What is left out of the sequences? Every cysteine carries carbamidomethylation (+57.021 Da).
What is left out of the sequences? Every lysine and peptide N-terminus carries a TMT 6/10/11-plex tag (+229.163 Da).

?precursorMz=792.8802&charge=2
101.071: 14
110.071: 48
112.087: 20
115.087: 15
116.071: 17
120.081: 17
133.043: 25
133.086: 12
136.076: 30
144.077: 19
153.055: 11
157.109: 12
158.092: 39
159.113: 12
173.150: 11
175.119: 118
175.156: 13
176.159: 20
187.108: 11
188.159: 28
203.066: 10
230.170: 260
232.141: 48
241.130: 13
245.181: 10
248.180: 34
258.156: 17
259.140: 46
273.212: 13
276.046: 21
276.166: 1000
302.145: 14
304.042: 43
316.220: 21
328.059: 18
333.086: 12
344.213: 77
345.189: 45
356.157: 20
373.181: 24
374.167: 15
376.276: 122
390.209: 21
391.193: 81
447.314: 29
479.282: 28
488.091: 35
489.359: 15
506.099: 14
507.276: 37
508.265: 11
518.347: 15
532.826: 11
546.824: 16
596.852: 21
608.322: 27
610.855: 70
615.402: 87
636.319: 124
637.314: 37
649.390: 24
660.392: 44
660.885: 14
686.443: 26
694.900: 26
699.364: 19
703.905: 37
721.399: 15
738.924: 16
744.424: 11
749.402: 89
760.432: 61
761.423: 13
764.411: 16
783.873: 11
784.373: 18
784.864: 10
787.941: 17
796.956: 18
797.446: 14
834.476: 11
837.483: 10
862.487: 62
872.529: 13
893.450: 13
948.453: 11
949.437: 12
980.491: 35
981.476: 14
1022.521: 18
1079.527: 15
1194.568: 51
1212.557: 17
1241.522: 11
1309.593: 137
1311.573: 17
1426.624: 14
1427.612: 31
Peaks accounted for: {"y1 +R": 175.119, "y2 +T": 276.166, "y3 +N[Deamidated]": 391.193, "y8": 949.437, "b1 +N": 344.213, "b2 +Y": 507.276, "b3 +E": 636.319, "b4 +L": 749.402, "b5 +L": 862.487, "b6 +C": 1022.521, "b8 +GD": 1194.568, "b9 +N[Deamidated]": 1309.593, "y1-H2O": 157.109, "y1-NH3": 158.092, "y2-H2O": 258.156, "y2-NH3": 259.140, "y3-H2O": 373.181, "y3-NH3": 374.167, "a1": 316.220, "a2": 479.282, "a3": 608.322, "p-H2O^2": 783.873, "p-NH3^2": 784.373, "CGD internal": 333.086, "imm R-NH3": 112.087, "imm C(cam)": 133.043, "imm Y": 136.076, "tag ion": 230.170}
Best hit: NYELLCGDN[Deamidated]TR
How sure: 99%
Modified residues: deamidation on N9
Formula: C63[13C]4H106N17[15N]O24S
Calculated monoisotopic mass: 1583.7453 Da
Intensity explained: 60%
Backbone bonds with an ion: 9 of 10
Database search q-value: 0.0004
Taxon: Bos taurus
Order not fixed by the main ion series: G7-D8

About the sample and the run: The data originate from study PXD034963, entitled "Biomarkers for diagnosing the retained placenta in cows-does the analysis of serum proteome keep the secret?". The sample comes from Bos taurus. The sample: material: serum; time: 12-24 h after calving; mixed groups: retained placenta and physiologic puerperium samples plus pooled internal standard. Proteolysis: trypsin. MS instrument: Q Exactive.